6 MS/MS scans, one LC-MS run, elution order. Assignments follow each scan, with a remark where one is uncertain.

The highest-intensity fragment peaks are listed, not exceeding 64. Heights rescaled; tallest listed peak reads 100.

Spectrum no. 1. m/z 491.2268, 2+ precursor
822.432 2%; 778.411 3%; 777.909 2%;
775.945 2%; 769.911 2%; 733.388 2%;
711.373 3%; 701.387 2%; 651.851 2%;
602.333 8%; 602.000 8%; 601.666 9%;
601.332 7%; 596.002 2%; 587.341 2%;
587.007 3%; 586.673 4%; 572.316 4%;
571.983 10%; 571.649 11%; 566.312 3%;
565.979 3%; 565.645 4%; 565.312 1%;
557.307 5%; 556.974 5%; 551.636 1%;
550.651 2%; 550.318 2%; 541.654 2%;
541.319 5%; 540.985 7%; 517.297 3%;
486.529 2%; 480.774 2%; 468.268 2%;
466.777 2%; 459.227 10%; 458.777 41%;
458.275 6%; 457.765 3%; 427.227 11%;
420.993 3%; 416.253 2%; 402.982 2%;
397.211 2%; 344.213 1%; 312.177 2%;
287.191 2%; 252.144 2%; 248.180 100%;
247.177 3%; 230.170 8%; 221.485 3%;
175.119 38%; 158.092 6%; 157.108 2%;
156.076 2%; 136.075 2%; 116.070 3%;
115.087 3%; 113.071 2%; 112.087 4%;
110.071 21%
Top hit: unassigned

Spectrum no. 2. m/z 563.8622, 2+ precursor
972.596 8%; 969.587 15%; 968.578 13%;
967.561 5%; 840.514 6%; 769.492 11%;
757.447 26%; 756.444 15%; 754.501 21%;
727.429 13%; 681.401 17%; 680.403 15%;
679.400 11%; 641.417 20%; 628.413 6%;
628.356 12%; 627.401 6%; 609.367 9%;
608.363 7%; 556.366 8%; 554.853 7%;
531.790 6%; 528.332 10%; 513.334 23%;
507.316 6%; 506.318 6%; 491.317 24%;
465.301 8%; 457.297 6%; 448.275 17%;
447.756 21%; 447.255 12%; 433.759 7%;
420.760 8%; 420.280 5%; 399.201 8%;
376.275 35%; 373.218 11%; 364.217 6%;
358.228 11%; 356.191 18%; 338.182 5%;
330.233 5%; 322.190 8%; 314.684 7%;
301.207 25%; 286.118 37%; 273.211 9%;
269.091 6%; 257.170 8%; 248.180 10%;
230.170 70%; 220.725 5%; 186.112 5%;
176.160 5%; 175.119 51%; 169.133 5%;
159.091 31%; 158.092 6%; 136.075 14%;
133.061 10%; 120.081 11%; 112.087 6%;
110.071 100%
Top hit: (tmt)-QGLLIPTR [possible]
Fragment annotation:
230.170: whole tag
175.119: y1
754.501: b5
641.417: b4
356.191: y3-NH3
358.228: b1
769.492: y7
373.218: y3
528.332: b3
554.853: prec-H2O++
158.092: y1-NH3
112.087: immonium R-NH3
330.233: a1

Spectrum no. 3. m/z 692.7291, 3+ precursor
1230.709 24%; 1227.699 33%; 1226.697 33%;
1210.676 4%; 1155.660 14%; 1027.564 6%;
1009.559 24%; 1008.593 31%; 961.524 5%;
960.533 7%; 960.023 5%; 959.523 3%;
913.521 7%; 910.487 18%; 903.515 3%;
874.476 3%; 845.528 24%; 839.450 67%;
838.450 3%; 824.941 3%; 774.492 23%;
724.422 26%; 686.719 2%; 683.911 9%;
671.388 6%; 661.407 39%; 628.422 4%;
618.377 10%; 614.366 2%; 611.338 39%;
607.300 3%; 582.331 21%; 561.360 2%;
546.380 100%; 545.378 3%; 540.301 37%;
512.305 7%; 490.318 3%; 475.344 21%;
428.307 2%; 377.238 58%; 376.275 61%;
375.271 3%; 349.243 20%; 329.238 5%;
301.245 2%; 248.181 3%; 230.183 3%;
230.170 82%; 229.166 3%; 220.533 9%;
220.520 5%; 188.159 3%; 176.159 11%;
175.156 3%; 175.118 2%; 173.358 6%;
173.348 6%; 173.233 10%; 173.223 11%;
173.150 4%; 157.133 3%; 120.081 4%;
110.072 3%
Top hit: (tmt)-VVGEALDGGFC(cam)LK(tmt)PR [possible]
Fragment annotation:
230.170: whole tag
1009.559: b9-H2O
582.331: y8++
913.521: b7
1027.564: b9
329.238: b1
120.081: immonium F
874.476: y14++
824.941: y13++
428.307: b2
614.366: b4
301.245: a1
686.719: prec-H2O+++
175.118: y1
Probable second peptide in the scan: (tmt)-FYAIDAVK(tmt) (2+, m/z 692.92): y1 376.275, y2 475.344, b2 540.301, y3 546.380, b3 611.338, y4 661.407, b4 724.422, y5 774.492, b5 839.450, y6 845.528, b6 910.487, y7 1008.593

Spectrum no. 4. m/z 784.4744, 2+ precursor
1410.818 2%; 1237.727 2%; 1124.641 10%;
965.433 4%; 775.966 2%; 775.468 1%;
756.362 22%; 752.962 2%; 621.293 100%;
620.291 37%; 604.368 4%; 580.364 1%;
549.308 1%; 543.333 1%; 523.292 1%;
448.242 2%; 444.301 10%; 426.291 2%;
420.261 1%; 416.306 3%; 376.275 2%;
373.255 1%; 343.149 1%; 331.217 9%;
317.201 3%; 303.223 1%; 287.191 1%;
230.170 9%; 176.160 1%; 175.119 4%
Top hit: (tmt)-LAVSPAAVELGRR [unlikely]
Fragment annotation:
331.217: y2
230.170: whole tag
175.119: y1
1237.727: b11
775.966: prec-NH3++
775.468: prec-H2O++

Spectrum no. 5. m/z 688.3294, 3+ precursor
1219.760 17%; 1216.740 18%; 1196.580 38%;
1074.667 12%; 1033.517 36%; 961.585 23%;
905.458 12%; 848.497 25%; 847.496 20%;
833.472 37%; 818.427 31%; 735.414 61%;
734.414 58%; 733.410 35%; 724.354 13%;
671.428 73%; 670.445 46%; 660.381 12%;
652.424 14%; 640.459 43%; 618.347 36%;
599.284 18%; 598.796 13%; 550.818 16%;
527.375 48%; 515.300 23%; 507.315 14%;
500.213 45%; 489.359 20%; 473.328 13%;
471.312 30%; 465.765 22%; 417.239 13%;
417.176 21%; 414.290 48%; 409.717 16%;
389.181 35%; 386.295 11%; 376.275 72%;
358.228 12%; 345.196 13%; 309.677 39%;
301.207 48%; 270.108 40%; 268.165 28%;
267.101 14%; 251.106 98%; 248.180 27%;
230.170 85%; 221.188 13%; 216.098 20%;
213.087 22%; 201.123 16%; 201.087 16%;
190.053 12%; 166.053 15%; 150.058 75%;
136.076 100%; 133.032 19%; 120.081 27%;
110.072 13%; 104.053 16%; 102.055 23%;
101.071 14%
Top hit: no reliable match

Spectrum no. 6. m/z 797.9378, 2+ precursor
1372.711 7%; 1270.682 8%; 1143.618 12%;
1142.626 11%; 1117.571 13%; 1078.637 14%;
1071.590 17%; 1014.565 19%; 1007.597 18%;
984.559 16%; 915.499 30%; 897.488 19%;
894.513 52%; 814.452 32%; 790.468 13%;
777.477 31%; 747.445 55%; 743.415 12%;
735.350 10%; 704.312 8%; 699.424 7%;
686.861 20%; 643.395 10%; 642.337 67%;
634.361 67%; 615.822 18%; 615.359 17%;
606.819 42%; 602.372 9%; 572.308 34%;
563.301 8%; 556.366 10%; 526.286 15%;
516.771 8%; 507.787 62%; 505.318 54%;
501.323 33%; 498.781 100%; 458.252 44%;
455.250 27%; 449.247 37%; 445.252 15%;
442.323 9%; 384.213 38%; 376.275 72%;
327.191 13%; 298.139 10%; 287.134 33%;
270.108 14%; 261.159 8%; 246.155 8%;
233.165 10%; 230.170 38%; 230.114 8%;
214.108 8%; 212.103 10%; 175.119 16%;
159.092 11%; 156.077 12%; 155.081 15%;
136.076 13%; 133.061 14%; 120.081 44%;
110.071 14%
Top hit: no confident match

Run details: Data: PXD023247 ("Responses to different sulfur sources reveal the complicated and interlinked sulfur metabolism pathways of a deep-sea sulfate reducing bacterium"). Origin (species): Oceanidesulfovibrio marinus. Sample details: run type: fraction series; strain: CS1; material: cells. The proteins had been digested by trypsin. Peptides were fragmented with HCD and the spectra were recorded on Q Exactive Plus.